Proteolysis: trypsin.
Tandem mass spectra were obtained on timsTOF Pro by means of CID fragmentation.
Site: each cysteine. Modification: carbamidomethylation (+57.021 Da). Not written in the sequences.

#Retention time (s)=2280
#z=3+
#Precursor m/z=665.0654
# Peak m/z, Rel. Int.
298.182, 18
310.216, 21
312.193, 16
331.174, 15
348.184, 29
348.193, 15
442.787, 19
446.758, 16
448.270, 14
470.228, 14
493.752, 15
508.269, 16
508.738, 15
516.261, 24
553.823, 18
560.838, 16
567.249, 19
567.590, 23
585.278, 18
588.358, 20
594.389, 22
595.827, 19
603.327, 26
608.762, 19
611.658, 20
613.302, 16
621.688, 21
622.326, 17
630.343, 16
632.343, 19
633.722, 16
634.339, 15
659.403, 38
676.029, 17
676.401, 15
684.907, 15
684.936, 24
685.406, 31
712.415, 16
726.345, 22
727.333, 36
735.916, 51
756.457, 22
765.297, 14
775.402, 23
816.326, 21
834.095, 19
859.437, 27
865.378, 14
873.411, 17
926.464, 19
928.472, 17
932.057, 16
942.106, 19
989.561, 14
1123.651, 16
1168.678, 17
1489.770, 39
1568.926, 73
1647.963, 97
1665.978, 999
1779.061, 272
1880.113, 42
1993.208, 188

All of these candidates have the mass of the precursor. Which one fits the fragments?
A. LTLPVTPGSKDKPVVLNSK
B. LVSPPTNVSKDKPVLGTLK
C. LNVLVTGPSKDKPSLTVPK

Choice A (LTLPVTPGSKDKPVVLNSK). b and y ions matched to peaks: 7 for A, 1 for B and 1 for C.

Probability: 0.99
Peak identities:
ion	m/z
int. PVT	298.182
b3-H2O	310.216
int. TLP	312.193
y3	348.193
y8++	442.787
parent-NH3+++	659.403
y13-NH3++	676.401
y13++	684.907
y7	756.457
y18-NH3++	932.057
y15	1568.926
y16-H2O	1647.963
y16	1665.978
y17	1779.061
y18	1880.113
parent	1993.208